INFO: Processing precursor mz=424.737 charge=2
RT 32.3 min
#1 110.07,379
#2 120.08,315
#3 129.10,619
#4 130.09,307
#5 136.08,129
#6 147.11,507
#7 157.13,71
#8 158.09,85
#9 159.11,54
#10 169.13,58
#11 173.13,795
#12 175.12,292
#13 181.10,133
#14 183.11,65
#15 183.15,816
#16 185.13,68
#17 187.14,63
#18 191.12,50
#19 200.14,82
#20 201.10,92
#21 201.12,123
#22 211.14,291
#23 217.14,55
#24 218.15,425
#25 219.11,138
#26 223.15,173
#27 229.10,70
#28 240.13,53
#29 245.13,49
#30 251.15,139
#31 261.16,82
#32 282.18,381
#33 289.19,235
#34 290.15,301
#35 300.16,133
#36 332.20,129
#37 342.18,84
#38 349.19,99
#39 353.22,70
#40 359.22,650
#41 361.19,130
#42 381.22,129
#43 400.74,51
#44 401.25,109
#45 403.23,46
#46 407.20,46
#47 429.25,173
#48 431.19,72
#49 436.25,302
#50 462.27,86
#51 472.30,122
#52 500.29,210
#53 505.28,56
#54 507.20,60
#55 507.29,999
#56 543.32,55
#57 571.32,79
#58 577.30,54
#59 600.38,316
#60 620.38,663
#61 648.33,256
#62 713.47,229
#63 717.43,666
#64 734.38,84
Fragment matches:
y1	147.11
y2	218.15
y3	289.19
y4	436.25
y5	507.29
y6	620.38
y7	717.43
y7^2+	359.22
b2	229.10
b3	342.18
y1-H2O	129.10
y1-NH3	130.09
y2-H2O	200.14
y2-NH3	201.12
a2	201.10
int. PIA	282.18
int. AFA	290.15
int. IAF	332.20
int. AFAA	361.19
int. IAFA	403.23
int. PIAF	429.25
int. PIAFA	500.29
int. PIAFAA	571.32
imm F	120.08
Likeliest peptide: MPIAFAAK
Est. probability: 99%
Modified residues: none | Molecular formula: C40H65N9O9S | Monoisotopic mass: 847.4626 Da | Bond coverage: 7 of 7 | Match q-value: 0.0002 | Protein match: Nucleolus and neural progenitor protein (NEPRO, Q6NW34) | Location: 242-249 | Residues the ladder does not order: none

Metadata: This one is from Homo sapiens. The study looks for interaction partners that may mediate oncogenesis driven by the FGFR3-TACC3 fusion in lung cancer. FLAG immunoprecipitates from A549 cells expressing FGFR3 or one of two FGFR3-TACC3 fusion variants (FTS, FTL) were analysed by label-free quantitative proteomics. Conditions of this sample: strain: A549; material: cell lysate immunoprecipitate; genotype: FGFR3 overexpression; extract: anti-FLAG immunoprecipitation. Digested with trypsin. Note that the data were acquired on Orbitrap Exploris 480 with HCD fragmentation.